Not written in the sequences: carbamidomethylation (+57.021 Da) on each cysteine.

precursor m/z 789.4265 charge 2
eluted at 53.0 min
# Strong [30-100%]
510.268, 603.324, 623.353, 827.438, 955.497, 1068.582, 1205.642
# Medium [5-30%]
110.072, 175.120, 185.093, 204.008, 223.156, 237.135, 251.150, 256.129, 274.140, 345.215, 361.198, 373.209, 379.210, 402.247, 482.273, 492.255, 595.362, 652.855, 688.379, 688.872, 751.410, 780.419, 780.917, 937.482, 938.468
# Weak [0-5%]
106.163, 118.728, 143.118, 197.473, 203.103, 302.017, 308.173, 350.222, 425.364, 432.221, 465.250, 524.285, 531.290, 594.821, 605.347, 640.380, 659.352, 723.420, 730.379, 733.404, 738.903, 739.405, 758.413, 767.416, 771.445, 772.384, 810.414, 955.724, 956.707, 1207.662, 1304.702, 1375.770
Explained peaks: y1 (175.120), y3 (402.247), y4 (531.290), y5 (659.352), y6 (730.379), y7 (827.438), y8 (955.497), y9 (1068.582), y10 (1205.642), y10++ (603.324), y11 (1304.702), y11++ (652.855), y12++ (688.379), y13++ (738.903), b2 (203.103), b3 (274.140), b4 (373.209), b5 (510.268), b6 (623.353), b7 (751.410), b10++ (524.285), y7-NH3 (810.414), y8-H2O (937.482), y8-NH3 (938.468), b2-H2O (185.093), b3-H2O (256.129), b5-H2O (492.255), b6-H2O (605.347), b7-H2O (733.404), a4 (345.215), a5 (482.273), a6 (595.362), a7 (723.420), precursor-H2O++ (780.419), precursor-NH3++ (780.917), internal HI-CO (223.156), internal VH (237.135), internal HI (251.150), internal AVH (308.173), internal VHI (350.222), internal HIQ (379.210), imm. H (110.072), y13++ 13C (739.405)
Top hit: TTAVHIQPAQEQVR
Conf.: 0.99
PTMs: none
Elemental formula: C67H112N22O22
Calculated monoisotopic mass: 1576.8322 Da
Precursor mass error: +4.0 ppm
Backbone bonds with an ion: 12 of 13
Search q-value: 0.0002
From protein: Titin (TTN, Q8WZ42)
Residues: 455-468
Precursor neutral mass: 1576.838 Da
Order not shown by the fragments: Q12-V13

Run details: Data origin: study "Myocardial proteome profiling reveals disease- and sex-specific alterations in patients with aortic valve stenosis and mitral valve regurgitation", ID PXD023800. The sample material stems from Homo sapiens. The protease used was trypsin. MS/MS fragmentation: HCD.